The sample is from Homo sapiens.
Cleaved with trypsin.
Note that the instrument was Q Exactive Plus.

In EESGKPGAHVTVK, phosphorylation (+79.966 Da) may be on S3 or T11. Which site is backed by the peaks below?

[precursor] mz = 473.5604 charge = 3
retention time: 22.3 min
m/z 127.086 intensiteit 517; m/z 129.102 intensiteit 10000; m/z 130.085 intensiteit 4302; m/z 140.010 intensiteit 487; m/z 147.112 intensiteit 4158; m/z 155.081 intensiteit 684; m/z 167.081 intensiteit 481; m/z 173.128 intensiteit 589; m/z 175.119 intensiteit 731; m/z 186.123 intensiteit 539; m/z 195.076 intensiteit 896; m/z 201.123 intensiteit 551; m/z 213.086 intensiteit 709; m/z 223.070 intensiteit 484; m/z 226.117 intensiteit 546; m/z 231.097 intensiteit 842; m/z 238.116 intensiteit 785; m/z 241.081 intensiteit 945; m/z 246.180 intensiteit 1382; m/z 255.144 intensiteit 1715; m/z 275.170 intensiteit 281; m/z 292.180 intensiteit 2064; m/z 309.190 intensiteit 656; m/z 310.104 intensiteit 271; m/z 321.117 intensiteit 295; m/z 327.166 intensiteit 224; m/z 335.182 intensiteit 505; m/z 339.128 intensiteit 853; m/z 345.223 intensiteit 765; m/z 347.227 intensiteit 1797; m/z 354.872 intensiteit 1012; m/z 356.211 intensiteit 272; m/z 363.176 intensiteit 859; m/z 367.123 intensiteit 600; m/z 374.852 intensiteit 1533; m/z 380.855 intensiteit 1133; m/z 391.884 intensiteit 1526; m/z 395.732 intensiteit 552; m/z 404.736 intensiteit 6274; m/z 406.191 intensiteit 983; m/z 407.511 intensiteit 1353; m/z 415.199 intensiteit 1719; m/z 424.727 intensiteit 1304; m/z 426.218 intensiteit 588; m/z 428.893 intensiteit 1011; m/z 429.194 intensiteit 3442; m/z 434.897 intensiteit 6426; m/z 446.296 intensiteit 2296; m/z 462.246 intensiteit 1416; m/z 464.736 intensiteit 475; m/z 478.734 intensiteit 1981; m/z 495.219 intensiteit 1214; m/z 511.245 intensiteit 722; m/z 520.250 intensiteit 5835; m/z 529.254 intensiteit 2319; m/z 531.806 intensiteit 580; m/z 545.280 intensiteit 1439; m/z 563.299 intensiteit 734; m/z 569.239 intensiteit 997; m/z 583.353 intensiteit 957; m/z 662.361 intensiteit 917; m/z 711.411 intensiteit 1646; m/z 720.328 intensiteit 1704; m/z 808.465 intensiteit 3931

The position is S3, as in EES(ph)GKPGAHVTVK. Modification at S3 explains y8++ at 404.736, y4 at 446.296 and y8 at 808.465; modification at T11 does not.

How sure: 0.99
Identified fragments: 147.11 is y1, 246.18 is y2, 347.23 is y3, 446.30 is y4, 583.35 is y5, 292.18 is y5++, 711.41 is y7, 356.21 is y7++, 808.47 is y8, 404.74 is y8++, 129.10 is y1-H2O, 130.09 is y1-NH3, 395.73 is y8-H2O++, 531.81 is y11-H3PO4++, 241.08 is b2-H2O, 231.10 is a2, 226.12 is internal-PGA, 363.18 is internal-PGAH, 462.25 is internal-PGAHV